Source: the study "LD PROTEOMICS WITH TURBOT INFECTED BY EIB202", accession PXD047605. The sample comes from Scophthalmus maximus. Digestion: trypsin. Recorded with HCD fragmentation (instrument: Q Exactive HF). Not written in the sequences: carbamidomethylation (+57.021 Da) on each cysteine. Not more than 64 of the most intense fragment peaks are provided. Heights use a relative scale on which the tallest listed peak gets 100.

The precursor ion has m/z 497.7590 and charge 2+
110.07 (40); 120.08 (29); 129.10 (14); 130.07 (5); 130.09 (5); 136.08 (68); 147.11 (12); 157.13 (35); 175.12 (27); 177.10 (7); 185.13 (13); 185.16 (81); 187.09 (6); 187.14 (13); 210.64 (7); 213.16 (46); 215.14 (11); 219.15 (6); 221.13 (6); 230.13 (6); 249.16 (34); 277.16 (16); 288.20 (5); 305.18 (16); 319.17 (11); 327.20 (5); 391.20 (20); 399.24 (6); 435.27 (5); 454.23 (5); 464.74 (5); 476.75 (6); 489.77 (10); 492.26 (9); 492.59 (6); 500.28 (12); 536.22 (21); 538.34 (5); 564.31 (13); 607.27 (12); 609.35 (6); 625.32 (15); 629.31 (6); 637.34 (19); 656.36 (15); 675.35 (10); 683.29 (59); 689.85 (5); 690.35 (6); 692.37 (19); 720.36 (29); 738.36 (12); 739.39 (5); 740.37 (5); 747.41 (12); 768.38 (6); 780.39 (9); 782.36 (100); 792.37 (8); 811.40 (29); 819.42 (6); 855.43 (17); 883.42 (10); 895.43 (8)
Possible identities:
1. VIVFNSCR | 99%
Formula: C43H71N13O12S
Monoisotopic mass: 993.5066 Da
Error: -3.2 ppm
Stretches of unproven order: V1-I2, N5-C7
Peak identities:
175.12  y(1)
536.22  y(4)
683.29  y(5)
782.36  y(6)
213.16  b(2)
185.16  a(2)
120.08  immonium F
Likely also present: RLETHYQEFLR [z=3] - y(2) 288.20, b(3) 399.24, y(3) 435.27, b(4) 500.28, y(4) 564.31, b(5) 637.34, y(5) 692.37, y(6) 855.43